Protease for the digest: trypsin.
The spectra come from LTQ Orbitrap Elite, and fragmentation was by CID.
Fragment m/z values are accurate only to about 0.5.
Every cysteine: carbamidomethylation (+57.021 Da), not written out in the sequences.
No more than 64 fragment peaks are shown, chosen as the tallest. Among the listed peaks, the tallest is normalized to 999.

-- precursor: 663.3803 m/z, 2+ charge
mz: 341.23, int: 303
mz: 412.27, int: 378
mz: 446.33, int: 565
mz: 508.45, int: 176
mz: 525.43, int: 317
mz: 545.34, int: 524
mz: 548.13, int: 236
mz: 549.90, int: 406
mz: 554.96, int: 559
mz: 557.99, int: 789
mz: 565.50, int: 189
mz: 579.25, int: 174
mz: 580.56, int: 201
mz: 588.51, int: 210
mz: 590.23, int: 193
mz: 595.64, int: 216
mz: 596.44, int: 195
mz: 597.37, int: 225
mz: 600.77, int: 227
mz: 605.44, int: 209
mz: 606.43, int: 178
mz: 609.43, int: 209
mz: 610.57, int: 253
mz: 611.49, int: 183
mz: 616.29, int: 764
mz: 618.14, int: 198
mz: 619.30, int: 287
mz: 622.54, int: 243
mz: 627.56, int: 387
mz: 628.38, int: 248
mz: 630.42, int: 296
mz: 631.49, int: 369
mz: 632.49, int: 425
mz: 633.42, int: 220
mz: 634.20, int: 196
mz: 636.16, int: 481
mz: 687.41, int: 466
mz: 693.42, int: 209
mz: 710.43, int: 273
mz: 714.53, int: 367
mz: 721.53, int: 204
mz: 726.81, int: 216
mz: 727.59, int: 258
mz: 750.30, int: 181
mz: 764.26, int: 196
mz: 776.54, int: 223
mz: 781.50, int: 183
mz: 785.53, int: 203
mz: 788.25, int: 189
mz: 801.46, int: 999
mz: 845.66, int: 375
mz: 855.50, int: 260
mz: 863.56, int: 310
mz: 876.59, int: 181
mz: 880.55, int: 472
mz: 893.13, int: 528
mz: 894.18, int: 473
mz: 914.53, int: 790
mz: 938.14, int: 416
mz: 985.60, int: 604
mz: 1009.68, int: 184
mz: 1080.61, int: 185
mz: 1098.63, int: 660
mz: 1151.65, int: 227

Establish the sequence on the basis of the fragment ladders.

Given a precursor m/z of 663.3803 and a charge of 2+, the neutral mass equals 1324.746 Da.

Starting from water plus a proton (19.018), the y series reads from the C-terminus:
y ion 446.33: +427.31 = a gap, not read here
y ion 545.34: +99.01 = V
y ion 616.29: +70.95 = A
y ion 687.41: +71.12 = A
y ion 801.46: +114.05 = N
y ion 914.53: +113.07 = L/I
y ion 985.60: +71.07 = A
y ion 1098.63: +113.03 = L/I
Intact peptide (MH+) less the final y ion: 227.12 = a gap consistent with A + R, or K/Q + V, or L/I + N

For the b series, read from the N-terminus and start from a proton (1.007):
b ion 341.23: +340.22 = a gap, not read here
b ion 412.27: +71.04 = A
b ion 525.43: +113.16 = L/I
b ion 710.43: +185.00 = a gap consistent with A + N, or G + K/Q
b ion 781.50: +71.07 = A
b ion 880.55: +99.05 = V
b ion 1009.68: +129.13 = E
b ion 1080.61: +70.93 = A
b ion 1151.65: +71.04 = A
From the final b ion to the full peptide (MH+, water subtracted): 156.09 = R

From these steps alone: <gap 227.12>LALNAAVEAAR. Mass does not tell L from I, so L stands for either.

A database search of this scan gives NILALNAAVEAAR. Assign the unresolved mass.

- NI: calculated 227.127, observed 227.12
Peptide mass: 1324.746 Da (calculated).

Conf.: firm, 99%
Peak annotations: 801.46 is y8, 914.53 is y9, 616.29 is y6, 1098.63 is y11, 985.60 is y10, 446.33 is y4, 545.34 is y5, 880.55 is b9, 687.41 is y7, 549.90 is y11++, 412.27 is b4, 525.43 is b5, 341.23 is b3, 710.43 is b7, 1151.65 is b12, 693.42 is b7-NH3, 1080.61 is b11, 1009.68 is b10, 781.50 is b8